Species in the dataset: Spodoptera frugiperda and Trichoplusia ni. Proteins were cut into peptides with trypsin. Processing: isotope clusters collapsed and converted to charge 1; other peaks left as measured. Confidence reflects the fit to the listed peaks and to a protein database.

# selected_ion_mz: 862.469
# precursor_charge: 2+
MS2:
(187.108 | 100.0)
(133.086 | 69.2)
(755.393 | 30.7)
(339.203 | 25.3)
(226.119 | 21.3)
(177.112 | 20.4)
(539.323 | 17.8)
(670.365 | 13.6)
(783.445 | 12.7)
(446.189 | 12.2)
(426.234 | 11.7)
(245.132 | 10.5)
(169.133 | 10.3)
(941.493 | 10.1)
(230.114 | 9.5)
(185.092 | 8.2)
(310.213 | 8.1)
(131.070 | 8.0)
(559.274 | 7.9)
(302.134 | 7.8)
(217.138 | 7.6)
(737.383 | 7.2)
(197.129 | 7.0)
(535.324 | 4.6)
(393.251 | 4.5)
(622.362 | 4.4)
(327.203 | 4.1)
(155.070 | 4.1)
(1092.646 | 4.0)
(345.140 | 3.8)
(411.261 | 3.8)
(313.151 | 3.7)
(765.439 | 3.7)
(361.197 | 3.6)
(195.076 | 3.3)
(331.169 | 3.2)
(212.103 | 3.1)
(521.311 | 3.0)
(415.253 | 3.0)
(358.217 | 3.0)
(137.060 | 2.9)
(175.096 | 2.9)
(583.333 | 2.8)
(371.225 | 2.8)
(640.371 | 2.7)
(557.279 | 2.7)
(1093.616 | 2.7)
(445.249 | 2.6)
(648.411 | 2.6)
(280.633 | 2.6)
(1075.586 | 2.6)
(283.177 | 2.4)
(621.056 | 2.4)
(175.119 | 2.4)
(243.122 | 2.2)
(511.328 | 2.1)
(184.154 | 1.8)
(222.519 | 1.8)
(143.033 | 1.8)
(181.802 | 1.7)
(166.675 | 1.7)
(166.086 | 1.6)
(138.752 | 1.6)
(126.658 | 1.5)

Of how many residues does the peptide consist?
16 residues.

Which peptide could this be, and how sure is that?
LMLSPQLPVLTQTDPA
Estimated confidence: 99%

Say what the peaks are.
187.108 y2+, 302.134 y3+, 941.493 y9+, 245.132 b2+, 358.217 b3+, 445.249 b4+, 670.365 b6+, 783.445 b7+, 1092.646 b10+, 765.439 b7-H2O+, 217.138 a2+, 310.213 internal-LPV, 313.151 internal-SPQ, 339.203 internal-PQL, 345.140 internal-QTD, 411.261 internal-PVLT, 426.234 internal-LSPQ, 446.189 internal-TQTD, 535.324 internal-PQLPV, 539.323 internal-PVLTQ, 640.371 internal-PVLTQT, 648.411 internal-PQLPVL

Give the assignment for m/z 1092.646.
The peak at m/z 1092.646 belongs to b10+, i.e. the first 10 residues (LMLSPQLPVL), charge 1+.

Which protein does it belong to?
Uncharacterized protein LOC113504293 isoform X1 (LOC113504293, A0A7E5WNM7, Trichoplusia ni), residues 756 to 771.

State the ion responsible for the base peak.
Ion: y2+. m/z: 187.108. Corresponds to the last 2 residues (PA), charge 1+.